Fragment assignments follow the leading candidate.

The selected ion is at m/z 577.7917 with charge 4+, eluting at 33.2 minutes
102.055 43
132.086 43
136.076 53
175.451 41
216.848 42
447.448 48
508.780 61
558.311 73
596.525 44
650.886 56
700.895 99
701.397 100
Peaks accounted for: [(508.780, "y(8)^2"), (558.311, "y(9)^2 +V"), (700.895, "y(12)^2 +TAL"), (102.055, "a(1)"), (136.076, "Imm-Y"), (701.397, "y(12)^2 M+1")]
Proposed sequence: EDGSYNIETALVVVEDDRKR
Match confidence: 60%
Measured neutral mass: 2307.138 Da

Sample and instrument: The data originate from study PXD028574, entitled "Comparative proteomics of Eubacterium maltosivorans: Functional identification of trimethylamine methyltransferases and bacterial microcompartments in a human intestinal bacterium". The sample under study is from Eubacterium maltosivorans. The sample: material: cells; medium: basal medium with 2.5 g/L peptone and 2.5 g/L yeast extract; time: late exponential phase. The enzyme used for digestion was trypsin. The instrument was Orbitrap Exploris 480, and the fragmentation method was HCD.